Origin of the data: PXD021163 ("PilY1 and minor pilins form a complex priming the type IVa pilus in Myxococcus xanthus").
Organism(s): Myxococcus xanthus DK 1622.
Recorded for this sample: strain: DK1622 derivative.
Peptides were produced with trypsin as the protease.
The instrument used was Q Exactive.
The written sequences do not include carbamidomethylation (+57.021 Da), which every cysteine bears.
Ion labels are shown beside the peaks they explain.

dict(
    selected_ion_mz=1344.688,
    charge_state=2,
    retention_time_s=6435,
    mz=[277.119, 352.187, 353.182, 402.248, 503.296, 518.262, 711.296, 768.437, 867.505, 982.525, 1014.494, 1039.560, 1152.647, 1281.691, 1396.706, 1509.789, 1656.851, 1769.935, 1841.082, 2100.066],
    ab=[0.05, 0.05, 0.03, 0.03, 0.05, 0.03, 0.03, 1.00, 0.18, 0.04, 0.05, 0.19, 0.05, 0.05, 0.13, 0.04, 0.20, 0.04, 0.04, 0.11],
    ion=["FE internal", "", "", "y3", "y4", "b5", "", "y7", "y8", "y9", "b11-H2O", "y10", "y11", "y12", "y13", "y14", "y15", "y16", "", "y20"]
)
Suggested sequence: GLFEAADGGTIFLDEIGDVPPATQVR
Assignment confidence: 0.90
Modified residues: none; Elemental formula: C120H186N30O40; From protein: DNA-binding reponse regulator HsfA (hsfA, Q1D1F9); Protein positions: 234-259